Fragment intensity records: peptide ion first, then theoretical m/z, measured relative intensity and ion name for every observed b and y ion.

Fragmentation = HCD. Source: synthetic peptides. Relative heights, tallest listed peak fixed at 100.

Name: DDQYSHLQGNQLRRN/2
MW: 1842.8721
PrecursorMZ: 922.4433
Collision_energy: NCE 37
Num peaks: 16
133.061 6 y1
231.061 32 b2
289.162 13 y2
359.120 81 b3
522.183 17 b4
609.215 11 b5
618.339 22 y10 2+
661.855 10 y11 2+
743.387 9 y12 2+
746.274 36 b6
807.416 100 y13 2+
856.417 64 b14 2+
859.358 23 b7
864.930 75 y14 2+
987.417 9 b8
1098.613 11 y9

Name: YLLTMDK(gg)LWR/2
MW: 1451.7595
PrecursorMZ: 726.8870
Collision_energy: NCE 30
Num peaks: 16
175.119 13 y1
277.155 84 b2
361.198 16 y2
390.239 10 b3
474.282 11 y3
481.747 4 y6 2+
491.286 4 b4
532.271 8 y7 2+
588.813 20 y8 2+
645.355 7 y9 2+
716.420 18 y4
831.447 38 y5
962.488 59 y6
1063.535 100 y7
1176.619 82 y8
1289.703 3 y9

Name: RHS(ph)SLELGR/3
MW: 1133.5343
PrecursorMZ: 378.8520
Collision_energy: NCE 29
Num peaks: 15
147.587 18 b2 2+
173.116 2 y3 2+
175.119 23 y1
231.086 4 b3 2+
232.140 43 y2
274.602 6 b4 2+
294.167 44 b2
345.224 86 y3
395.666 2 b6 2+
461.166 1 b3
474.267 100 y4
548.198 1 b4
587.351 16 y5
661.282 2 b5
674.383 11 y6

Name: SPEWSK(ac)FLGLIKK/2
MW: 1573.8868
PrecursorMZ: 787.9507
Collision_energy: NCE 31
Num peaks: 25
147.113 21 y1
185.092 42 b2
275.208 44 y2
314.135 79 b3
388.292 20 y3
494.831 3 y8 2+
500.214 23 b4
501.376 4 y4
538.347 5 y9 2+
558.397 46 y5
587.246 9 b5
631.387 27 y10 2+
671.481 23 y6
695.908 16 y11 2+
744.435 50 y12 2+
757.352 10 b6
818.550 47 y7
904.420 10 b7
988.655 31 y8
1017.504 4 b8
1075.687 100 y9
1187.609 14 b10
1261.767 67 y10
1300.694 4 b11
1390.809 32 y11

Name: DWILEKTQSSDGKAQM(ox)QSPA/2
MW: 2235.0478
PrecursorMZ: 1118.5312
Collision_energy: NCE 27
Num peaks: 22
187.108 17 y2
302.114 56 b2
415.198 62 b3
528.282 24 b4
549.234 11 y5
657.324 25 b5
748.329 11 y7
790.373 17 y15 2+
854.894 8 y16 2+
886.467 24 b7
911.436 27 y17 2+
933.446 41 y9
967.978 17 y18 2+
981.965 22 b17 2+
1014.525 22 b8
1025.481 100 b18 2+
1061.018 24 y19 2+
1101.557 17 b9
1135.505 13 y11
1222.537 24 y12
1303.616 24 b11
1451.643 13 y14

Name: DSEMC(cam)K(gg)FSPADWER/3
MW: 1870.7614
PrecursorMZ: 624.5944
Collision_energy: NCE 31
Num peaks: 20
175.119 10 y1
203.066 12 b2
304.162 3 y2
332.109 16 b3
387.182 56 y6 2+
430.698 8 y7 2+
463.149 7 b4
490.241 23 y3
605.268 26 y4
623.180 4 b5
676.305 28 y5
705.317 9 y10 2+
770.837 4 y11 2+
773.358 100 y6
860.390 34 y7
865.318 6 b6
1007.458 17 y8
1012.386 2 b7
1099.418 2 b8
1249.596 2 y9